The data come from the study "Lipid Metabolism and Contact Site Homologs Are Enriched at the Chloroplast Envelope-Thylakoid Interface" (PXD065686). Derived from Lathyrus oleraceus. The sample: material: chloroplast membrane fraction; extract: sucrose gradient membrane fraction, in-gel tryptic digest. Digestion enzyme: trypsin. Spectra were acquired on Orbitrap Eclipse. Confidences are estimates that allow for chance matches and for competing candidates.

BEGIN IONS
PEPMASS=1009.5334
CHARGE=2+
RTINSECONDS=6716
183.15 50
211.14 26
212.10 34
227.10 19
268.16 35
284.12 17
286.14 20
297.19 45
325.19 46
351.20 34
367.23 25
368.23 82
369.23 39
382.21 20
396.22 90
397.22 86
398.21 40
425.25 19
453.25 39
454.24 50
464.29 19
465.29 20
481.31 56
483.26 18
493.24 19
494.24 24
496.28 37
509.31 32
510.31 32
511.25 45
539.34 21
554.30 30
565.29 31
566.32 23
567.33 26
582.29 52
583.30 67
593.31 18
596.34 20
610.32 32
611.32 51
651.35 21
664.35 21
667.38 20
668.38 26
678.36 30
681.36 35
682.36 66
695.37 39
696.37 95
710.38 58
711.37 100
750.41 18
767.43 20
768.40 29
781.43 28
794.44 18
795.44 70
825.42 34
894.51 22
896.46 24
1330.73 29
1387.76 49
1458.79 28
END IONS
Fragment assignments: 268.16 b3; 1330.73 y13; 1387.76 y14; 1458.79 y15
Assignment: IGPEYAGPFGILQALADGTK (prob. 90%)
Elemental formula: C93H144N22O28; Error: +0.1 ppm; Intensity explained: 6%; Bonds covered: 4 of 19; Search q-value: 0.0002